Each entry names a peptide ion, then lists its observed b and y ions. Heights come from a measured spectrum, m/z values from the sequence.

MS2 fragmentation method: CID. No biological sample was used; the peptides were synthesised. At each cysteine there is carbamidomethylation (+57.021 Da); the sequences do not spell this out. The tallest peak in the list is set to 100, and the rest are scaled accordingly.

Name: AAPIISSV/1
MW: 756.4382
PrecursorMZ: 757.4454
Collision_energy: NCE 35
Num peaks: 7
240.134 2 b3
353.218 19 b4
405.234 7 y4
466.302 50 b5
553.334 42 b6
615.371 100 y6
640.366 37 b7

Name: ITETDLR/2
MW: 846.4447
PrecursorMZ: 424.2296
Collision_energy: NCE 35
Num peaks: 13
175.119 5 y1
215.139 36 b2
288.203 38 y2
317.164 1 y5++
344.182 2 b3
367.688 7 y6++
403.230 11 y3
445.229 2 b4
504.278 20 y4
560.256 19 b5
633.320 100 y5
673.340 2 b6
734.368 24 y6

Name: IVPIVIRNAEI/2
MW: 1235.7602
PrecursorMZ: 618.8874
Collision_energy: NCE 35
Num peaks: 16
213.160 2 b2
261.145 1 y2
423.297 1 b4
488.819 2 b9++
512.811 100 y9++
522.365 3 b5
553.340 26 b10++
562.345 2 y10++
602.326 3 y5
635.449 1 b6
715.410 3 y6
791.550 2 b7
814.478 3 y7
976.630 4 b9
1024.615 12 y9
1105.673 2 b10